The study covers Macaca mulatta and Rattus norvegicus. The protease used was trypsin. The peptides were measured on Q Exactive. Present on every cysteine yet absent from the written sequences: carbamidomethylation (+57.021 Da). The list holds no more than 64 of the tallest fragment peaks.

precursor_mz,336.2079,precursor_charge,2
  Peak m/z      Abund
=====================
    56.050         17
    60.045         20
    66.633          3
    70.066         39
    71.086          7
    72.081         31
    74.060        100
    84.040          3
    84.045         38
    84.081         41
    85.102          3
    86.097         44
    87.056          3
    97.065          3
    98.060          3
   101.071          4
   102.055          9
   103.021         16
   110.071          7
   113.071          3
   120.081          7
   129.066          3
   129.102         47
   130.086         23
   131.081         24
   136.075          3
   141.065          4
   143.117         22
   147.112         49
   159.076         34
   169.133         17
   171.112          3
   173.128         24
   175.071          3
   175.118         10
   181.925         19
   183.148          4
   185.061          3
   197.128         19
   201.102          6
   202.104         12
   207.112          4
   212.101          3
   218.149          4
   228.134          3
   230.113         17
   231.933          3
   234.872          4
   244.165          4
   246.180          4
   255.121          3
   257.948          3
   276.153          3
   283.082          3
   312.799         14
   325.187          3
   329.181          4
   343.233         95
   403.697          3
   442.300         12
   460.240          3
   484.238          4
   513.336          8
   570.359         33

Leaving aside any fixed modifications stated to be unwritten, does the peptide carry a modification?
No, nothing to report.

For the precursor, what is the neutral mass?
With 1.00728 as the proton mass, (m/z − 1.00728) × 2 = 670.401 Da.

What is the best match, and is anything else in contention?
  TGAVPVK (confidence 99%)

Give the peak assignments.
74.060: a1
343.233: y3
147.112: y1
129.102: y1-H2O
84.081: imm(K-NH3)
70.066: imm(P)
159.076: b2
570.359: y6
72.081: imm(V)
131.081: a2
130.086: y1-NH3
143.117: AV-CO internal
197.128: VP internal
230.113: b3
169.133: VP-CO internal
442.300: y4
513.336: y5
101.071: GA-CO internal
141.065: b2-H2O
246.180: y2
329.181: b4
171.112: AV internal
212.101: b3-H2O
228.134: GAV internal
129.066: GA internal
325.187: GAVP internal